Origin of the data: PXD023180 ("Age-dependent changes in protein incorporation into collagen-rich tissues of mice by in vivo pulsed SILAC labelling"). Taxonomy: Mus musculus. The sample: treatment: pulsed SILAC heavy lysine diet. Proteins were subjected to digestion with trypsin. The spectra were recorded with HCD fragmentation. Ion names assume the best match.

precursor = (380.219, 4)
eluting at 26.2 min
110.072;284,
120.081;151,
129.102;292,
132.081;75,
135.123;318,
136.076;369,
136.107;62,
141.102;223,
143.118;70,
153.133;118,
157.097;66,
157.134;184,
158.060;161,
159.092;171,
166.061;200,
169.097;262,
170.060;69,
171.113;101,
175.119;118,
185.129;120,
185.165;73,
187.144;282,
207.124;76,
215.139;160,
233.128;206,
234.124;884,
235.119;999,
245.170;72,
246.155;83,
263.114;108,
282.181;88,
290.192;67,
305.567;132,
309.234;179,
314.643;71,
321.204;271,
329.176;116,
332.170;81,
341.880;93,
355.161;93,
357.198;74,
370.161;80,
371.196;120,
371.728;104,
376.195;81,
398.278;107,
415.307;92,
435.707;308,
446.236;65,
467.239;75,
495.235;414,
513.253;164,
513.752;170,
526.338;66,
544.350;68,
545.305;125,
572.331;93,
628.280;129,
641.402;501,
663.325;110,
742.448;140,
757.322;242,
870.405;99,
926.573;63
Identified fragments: 110.072 [H immonium], 135.123 [y1-H2O+], 136.076 [Y immonium], 136.107 [y1-NH3+], 153.133 [y1+], 207.124 [a2+], 235.119 [b2+], 282.181 [int PAL], 321.204 [y5++], 332.170 [b3+], 341.880 [y9+++], 355.161 [int PEQ], 371.728 [y6++], 398.278 [y3-NH3+], 415.307 [y3+], 467.239 [a4+], 495.235 [b4+], 526.338 [y4-H2O+], 544.350 [y4+], 641.402 [y5+], 663.325 [b6+], 742.448 [y6+], 926.573 [y8+]
Peptide call: PHPYPALTPEQK[Label:13C(6)]K[Label:13C(6)]
Estimated confidence: 0.99
Competing matches: none close
Molecular formula: C58[13C]12H108N18O19 | Calculated monoisotopic mass: 1516.8441 Da | Share of listed intensity explained: 42% | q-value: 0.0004 | Source protein: Fructose-bisphosphate aldolase A (Aldoa, P05064) | Position in protein: 2-14 | Measured neutral mass: 1516.847 Da | Stretches of unproven order: P1-H2, Q11-K12